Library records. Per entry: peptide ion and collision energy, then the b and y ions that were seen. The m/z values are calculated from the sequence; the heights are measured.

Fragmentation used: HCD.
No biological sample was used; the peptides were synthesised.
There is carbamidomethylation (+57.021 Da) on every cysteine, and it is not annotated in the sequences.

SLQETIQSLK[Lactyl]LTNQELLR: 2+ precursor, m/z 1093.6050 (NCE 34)
1. 1728.985: 21.2% (y14)
2. 1627.938: 26.0% (y13)
3. 1514.854: 93.9% (y12)
4. 1386.795: 94.6% (y11)
5. 1299.763: 43.9% (y10)
6. 1186.679: 100.0% (y9)
7. 986.563: 79.4% (y8)
8. 873.479: 65.5% (y7)
9. 772.431: 27.7% (y6)
10. 672.356: 7.9% (b6)
11. 658.388: 10.4% (y5)
12. 559.272: 22.5% (b5)
13. 530.330: 11.7% (y4)
14. 458.225: 14.6% (b4)
15. 401.287: 14.0% (y3)
16. 329.182: 33.2% (b3)
17. 288.203: 11.6% (y2)
18. 201.123: 25.8% (b2)
19. 175.119: 65.6% (y1)

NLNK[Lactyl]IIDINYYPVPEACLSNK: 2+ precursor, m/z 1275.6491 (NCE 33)
1. 1273.679: 6.1% (b10)
2. 996.572: 6.8% (b8)
3. 883.488: 9.3% (b7)
4. 768.461: 11.2% (b6)
5. 720.845: 21.7% (y12^2)
6. 655.377: 33.9% (b5)
7. 542.293: 100.0% (b4)
8. 461.272: 11.8% (y4)
9. 348.188: 13.3% (y3)
10. 342.177: 25.1% (b3)
11. 261.156: 7.9% (y2)
12. 228.134: 30.5% (b2)
13. 147.113: 6.3% (y1)

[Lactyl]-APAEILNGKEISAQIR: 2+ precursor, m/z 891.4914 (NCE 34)
1. 1541.865: 14.8% (y14)
2. 1470.828: 25.9% (y13)
3. 1341.785: 45.0% (y12)
4. 1228.701: 100.0% (y11)
5. 1115.617: 91.7% (y10)
6. 1001.574: 64.3% (y9)
7. 944.552: 14.6% (y8)
8. 819.962: 40.3% (y15^2)
9. 816.457: 40.2% (y7)
10. 771.436: 6.2% (y14^2)
11. 735.917: 8.6% (y13^2)
12. 687.415: 27.4% (y6)
13. 671.396: 11.3% (y12^2)
14. 614.854: 9.8% (y11^2)
15. 574.331: 22.6% (y5)
16. 558.312: 10.9% (y10^2)
17. 554.282: 28.2% (b5)
18. 487.299: 10.8% (y4)
19. 441.198: 83.6% (b4)
20. 416.262: 7.8% (y3)
21. 312.155: 48.9% (b3)
22. 288.203: 10.6% (y2)
23. 241.118: 45.0% (b2)
24. 175.119: 60.3% (y1)

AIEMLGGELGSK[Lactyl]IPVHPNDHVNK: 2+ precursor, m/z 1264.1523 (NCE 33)
1. 1970.009: 11.2% (y18)
2. 1726.923: 10.7% (y15)
3. 1613.839: 23.6% (y14)
4. 1469.786: 6.4% (y12)
5. 1269.670: 11.3% (y11)
6. 1156.586: 100.0% (y10)
7. 1059.533: 4.9% (y9)
8. 960.465: 20.3% (y8)
9. 914.465: 5.0% (b9)
10. 823.406: 69.2% (y7)
11. 801.381: 12.3% (b8)
12. 726.353: 8.9% (y6)
13. 672.339: 6.7% (b7)
14. 612.310: 7.0% (y5)
15. 558.296: 4.7% (b5)
16. 497.283: 18.2% (y4)
17. 445.212: 24.8% (b4)
18. 360.224: 7.7% (y3)
19. 314.171: 55.5% (b3)
20. 261.156: 7.5% (y2)
21. 185.128: 35.3% (b2)

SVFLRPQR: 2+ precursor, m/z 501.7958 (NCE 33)
1. 828.473: 37.7% (b7)
2. 816.484: 12.4% (y6)
3. 669.415: 5.9% (y5)
4. 603.361: 21.0% (b5)
5. 556.331: 5.1% (y4)
6. 458.280: 5.1% (y7^2)
7. 447.260: 3.9% (b4)
8. 408.746: 23.1% (y6^2)
9. 400.230: 100.0% (y3)
10. 335.211: 7.4% (y5^2)
11. 334.176: 30.5% (b3)
12. 303.178: 3.6% (y2)
13. 187.108: 68.0% (b2)
14. 175.119: 92.9% (y1)

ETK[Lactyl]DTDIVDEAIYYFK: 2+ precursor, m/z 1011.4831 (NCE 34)
1. 1591.753: 27.0% (y13)
2. 1476.726: 21.0% (y12)
3. 1375.678: 29.9% (y11)
4. 1260.651: 27.9% (y10)
5. 1147.567: 64.4% (y9)
6. 1048.499: 52.9% (y8)
7. 933.472: 22.7% (y7)
8. 804.429: 26.3% (y6)
9. 762.315: 6.6% (b6)
10. 733.392: 23.3% (y5)
11. 620.308: 100.0% (y4)
12. 546.241: 5.7% (b4)
13. 545.251: 5.2% (b9^2)
14. 457.245: 68.2% (y3)
15. 431.214: 19.1% (b3)
16. 294.181: 73.1% (y2)
17. 231.098: 4.0% (b2)
18. 147.113: 36.7% (y1)

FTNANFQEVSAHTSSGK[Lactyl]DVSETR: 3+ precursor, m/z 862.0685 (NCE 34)
1. 1632.782: 35.6% (y15)
2. 1534.692: 41.5% (b14)
3. 1533.714: 55.5% (y14)
4. 1447.660: 52.5% (b13)
5. 1375.645: 77.5% (y12)
6. 1238.586: 74.8% (y11)
7. 1138.516: 48.2% (b10)
8. 1137.538: 69.0% (y10)
9. 1076.001: 35.0% (y19^2)
10. 1050.506: 49.8% (y9)
11. 767.361: 34.9% (y14^2)
12. 591.310: 42.3% (y5)
13. 492.241: 37.6% (y4)
14. 363.166: 37.2% (b3)
15. 276.167: 48.6% (y2)
16. 175.119: 100.0% (y1)

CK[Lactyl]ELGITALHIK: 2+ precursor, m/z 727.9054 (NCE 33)
1. 1294.773: 5.2% (y11)
2. 1094.657: 83.5% (y10)
3. 965.614: 67.9% (y9)
4. 945.471: 14.5% (b8)
5. 852.530: 100.0% (y8)
6. 795.509: 17.9% (y7)
7. 682.425: 40.4% (y6)
8. 660.302: 12.5% (b5)
9. 654.853: 4.6% (b11^2)
10. 647.890: 3.0% (y11^2)
11. 581.377: 15.4% (y5)
12. 510.340: 17.9% (y4)
13. 398.258: 7.8% (y7^2)
14. 397.256: 52.3% (y3)
15. 361.154: 0.4% (b2)
16. 260.197: 15.0% (y2)
17. 147.113: 25.1% (y1)

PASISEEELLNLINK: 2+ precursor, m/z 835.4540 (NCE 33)
1. 1572.848: 8.2% (y14)
2. 1501.811: 19.4% (y13)
3. 1414.779: 8.9% (y12)
4. 1301.695: 59.3% (y11)
5. 1296.668: 8.7% (b12)
6. 1214.663: 18.8% (y10)
7. 1183.584: 9.4% (b11)
8. 1085.620: 20.7% (y9)
9. 1069.541: 9.0% (b10)
10. 956.578: 14.7% (y8)
11. 956.457: 19.7% (b9)
12. 843.373: 18.1% (b8)
13. 827.535: 14.8% (y7)
14. 714.451: 20.1% (y6)
15. 714.330: 6.1% (b7)
16. 601.367: 32.7% (y5)
17. 585.288: 4.6% (b6)
18. 487.324: 16.7% (y4)
19. 456.245: 11.8% (b5)
20. 374.240: 21.1% (y3)
21. 369.213: 19.5% (b4)
22. 261.156: 59.4% (y2)
23. 256.129: 100.0% (b3)
24. 169.097: 67.3% (b2)
25. 147.113: 28.8% (y1)

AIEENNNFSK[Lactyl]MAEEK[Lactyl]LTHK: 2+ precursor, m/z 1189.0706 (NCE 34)
1. 1445.730: 57.8% (y11)
2. 1358.698: 31.3% (y10)
3. 1158.582: 42.6% (y9)
4. 1027.542: 75.2% (y8)
5. 956.505: 35.8% (y7)
6. 827.462: 56.3% (y6)
7. 698.420: 60.3% (y5)
8. 498.303: 44.0% (y4)
9. 385.219: 96.1% (y3)
10. 314.171: 41.7% (b3)
11. 284.172: 89.3% (y2)
12. 185.128: 100.0% (b2)
13. 147.113: 23.7% (y1)

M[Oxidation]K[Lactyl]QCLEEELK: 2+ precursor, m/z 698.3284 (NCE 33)
1. 760.409: 61.0% (y6)
2. 647.325: 58.1% (y5)
3. 568.734: 10.8% (b8^2)
4. 518.282: 57.0% (y4)
5. 476.217: 44.7% (b3)
6. 439.691: 74.8% (b6^2)
7. 389.239: 16.2% (y3)
8. 348.159: 100.0% (b2)
9. 260.197: 87.3% (y2)
10. 147.113: 95.2% (y1)

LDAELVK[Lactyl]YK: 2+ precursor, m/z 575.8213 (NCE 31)
1. 1037.551: 42.5% (y8)
2. 922.524: 63.0% (y7)
3. 851.487: 25.5% (y6)
4. 841.467: 0.6% (b7)
5. 722.445: 64.5% (y5)
6. 641.350: 0.8% (b6)
7. 609.361: 47.8% (y4)
8. 510.292: 66.8% (y3)
9. 502.769: 0.3% (b8^2)
10. 461.766: 0.4% (y7^2)
11. 429.198: 26.5% (b4)
12. 421.237: 1.1% (b7^2)
13. 361.726: 3.0% (y5^2)
14. 310.176: 43.9% (y2)
15. 300.155: 22.0% (b3)
16. 229.118: 100.0% (b2)
17. 147.113: 22.1% (y1)